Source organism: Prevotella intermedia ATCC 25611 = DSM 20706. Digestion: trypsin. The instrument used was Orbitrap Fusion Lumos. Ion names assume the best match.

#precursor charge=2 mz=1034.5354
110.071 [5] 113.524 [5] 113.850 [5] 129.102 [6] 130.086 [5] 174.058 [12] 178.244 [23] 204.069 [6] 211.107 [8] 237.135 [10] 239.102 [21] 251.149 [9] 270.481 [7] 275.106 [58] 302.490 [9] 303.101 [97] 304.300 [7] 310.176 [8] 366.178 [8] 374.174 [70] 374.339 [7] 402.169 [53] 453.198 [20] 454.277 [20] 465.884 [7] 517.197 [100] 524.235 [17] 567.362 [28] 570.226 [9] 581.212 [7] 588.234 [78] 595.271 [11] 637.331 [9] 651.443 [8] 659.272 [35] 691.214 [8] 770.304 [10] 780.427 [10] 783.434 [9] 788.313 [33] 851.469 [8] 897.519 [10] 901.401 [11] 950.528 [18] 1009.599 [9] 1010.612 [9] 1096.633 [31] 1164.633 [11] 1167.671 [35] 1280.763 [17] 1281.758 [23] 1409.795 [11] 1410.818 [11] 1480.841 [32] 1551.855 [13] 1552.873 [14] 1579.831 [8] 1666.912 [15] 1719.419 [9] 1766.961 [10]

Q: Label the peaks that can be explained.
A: [(454.277, "y4"), (567.362, "y5"), (783.434, "y7"), (1009.599, "y9"), (1096.633, "y10"), (1167.671, "y11"), (1280.763, "y12"), (1409.795, "y13"), (1480.841, "y14"), (1551.855, "y15"), (1666.912, "y16"), (174.058, "b1"), (303.101, "b2"), (402.169, "b3"), (517.197, "b4"), (588.234, "b5"), (659.272, "b6"), (788.313, "b7"), (901.401, "b8"), (129.102, "y1-H2O"), (130.086, "y1-NH3"), (570.226, "b5-H2O"), (770.304, "b7-H2O"), (275.106, "a2"), (374.174, "a3"), (237.135, "internal-HV"), (251.149, "internal-LH"), (366.178, "internal-DLH"), (110.071, "imm. H"), (1281.758, "y12 13C")]

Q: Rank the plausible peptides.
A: [Acetyl]-MEVDAAELASLLTDLHVAK (90%)

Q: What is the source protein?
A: SusE outer membrane protein domain-containing protein (CTI16_01185, A0AAJ3RIB7), residues 100 to 118.